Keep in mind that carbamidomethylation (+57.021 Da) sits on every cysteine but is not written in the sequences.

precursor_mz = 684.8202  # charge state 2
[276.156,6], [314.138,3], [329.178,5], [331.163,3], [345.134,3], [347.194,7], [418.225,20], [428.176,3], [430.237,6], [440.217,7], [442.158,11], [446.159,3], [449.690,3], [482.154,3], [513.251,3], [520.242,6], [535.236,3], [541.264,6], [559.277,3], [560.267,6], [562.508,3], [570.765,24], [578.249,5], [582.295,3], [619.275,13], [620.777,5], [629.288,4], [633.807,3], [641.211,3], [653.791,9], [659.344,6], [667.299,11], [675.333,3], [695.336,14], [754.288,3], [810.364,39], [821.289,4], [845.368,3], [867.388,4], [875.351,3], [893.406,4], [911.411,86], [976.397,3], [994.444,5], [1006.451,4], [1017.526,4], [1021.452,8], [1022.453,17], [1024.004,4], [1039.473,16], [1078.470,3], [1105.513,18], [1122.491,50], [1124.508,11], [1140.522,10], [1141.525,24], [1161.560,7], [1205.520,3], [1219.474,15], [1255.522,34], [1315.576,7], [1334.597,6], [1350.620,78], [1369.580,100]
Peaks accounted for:
mz,ion
276.156,y2 +EK
347.194,y3 +A
418.225,y4 +A
695.336,y6 +NY
810.364,y7 +D
911.411,y8 +T
1039.473,y9 +Q
520.242,y9^2
1140.522,y10 +T
570.765,y10^2
559.277,b5
1022.453,b9
329.178,y3-H2O
893.406,y8-H2O
1021.452,y9-H2O
1122.491,y10-H2O
619.275,y11-H2O^2
440.217,b4-H2O
541.264,b5-H2O
331.163,internal TQT
Call: IDTQTDNYAAEK
ID confidence: near certain, 99%
Modifications: none | Theoretical neutral mass: 1367.6205 Da | Intensity explained: 43% | Protein: HI0933 family protein (SAMN05444388_101549, A0A1M5GSI8) | Position in protein: 159-170 | Protein's organism: Flavobacterium johnsoniae | Stretches of unproven order: I1-D2, N7-Y8, E11-K12

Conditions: Species of origin: Flavobacterium johnsoniae. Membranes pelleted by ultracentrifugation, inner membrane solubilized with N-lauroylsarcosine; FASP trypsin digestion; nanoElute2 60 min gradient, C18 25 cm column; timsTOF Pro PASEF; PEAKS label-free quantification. The proteins underwent trypsin digestion. The mass spectrometer was timsTOF Pro.